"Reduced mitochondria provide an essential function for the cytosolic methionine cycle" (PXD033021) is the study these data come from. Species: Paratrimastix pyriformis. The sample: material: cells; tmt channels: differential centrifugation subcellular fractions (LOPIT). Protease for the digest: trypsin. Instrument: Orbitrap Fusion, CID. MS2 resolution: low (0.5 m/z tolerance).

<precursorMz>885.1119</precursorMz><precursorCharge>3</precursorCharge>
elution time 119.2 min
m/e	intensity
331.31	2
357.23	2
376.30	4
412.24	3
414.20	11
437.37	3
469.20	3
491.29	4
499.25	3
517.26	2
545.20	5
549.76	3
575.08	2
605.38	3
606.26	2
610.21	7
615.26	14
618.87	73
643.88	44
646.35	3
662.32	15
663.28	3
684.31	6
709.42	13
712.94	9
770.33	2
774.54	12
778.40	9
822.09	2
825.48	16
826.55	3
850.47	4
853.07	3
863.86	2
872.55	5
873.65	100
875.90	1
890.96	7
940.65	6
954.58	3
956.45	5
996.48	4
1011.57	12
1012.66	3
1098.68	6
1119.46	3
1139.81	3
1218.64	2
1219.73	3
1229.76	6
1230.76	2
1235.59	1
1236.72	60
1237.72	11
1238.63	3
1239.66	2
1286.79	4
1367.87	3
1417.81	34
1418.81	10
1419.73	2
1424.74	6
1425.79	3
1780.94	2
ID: [TMT6plex]-TPAFQVPQMGMPQGEYGNDK[TMT6plex] (99%)
Elemental formula: C111[13C]8H183N27[15N]2O35S2
Monoisotopic mass: 2652.3082 Da
Precursor error: +2.1 ppm
Intensity explained: 87%
From protein: Polypyrimidine tract-binding protein 3 (PAPYR_3350, A0ABQ8USK8)
Residues: 224-243
Protein's organism: Paratrimastix pyriformis
Neutral mass: 2652.314 Da
Residues the ladder does not order: P2-A3, P7-Q8, P12-Q13
Fragment assignments: 331.31 b1+; 376.30 y1+; 437.37 b6++; 491.29 y2+; 499.25 b3+; 605.38 y3+; 606.26 y3+ 13C; 615.26 b9++; 618.87 y9++; 643.88 b10++; 646.35 b4+; 662.32 y4+; 663.28 y4+ 13C; 684.31 y10++; 709.42 b11++; 712.94 y11++; 774.54 b5+; 778.40 y12++; 825.48 y5+; 826.55 y5+ 13C; 850.47 b14++; 873.65 b6+; 890.96 y14++; 940.65 y15++; 954.58 y6+; 1011.57 y7+; 1012.66 y7+ 13C; 1098.68 b8+; 1219.73 y9-NH3+; 1229.76 b9+; 1230.76 b9+ 13C; 1236.72 y9+; 1237.72 y9+ 13C; 1286.79 b10+; 1367.87 y10+; 1417.81 b11+; 1418.81 b11+ 13C; 1424.74 y11+; 1425.79 y11+ 13C; 1780.94 y14+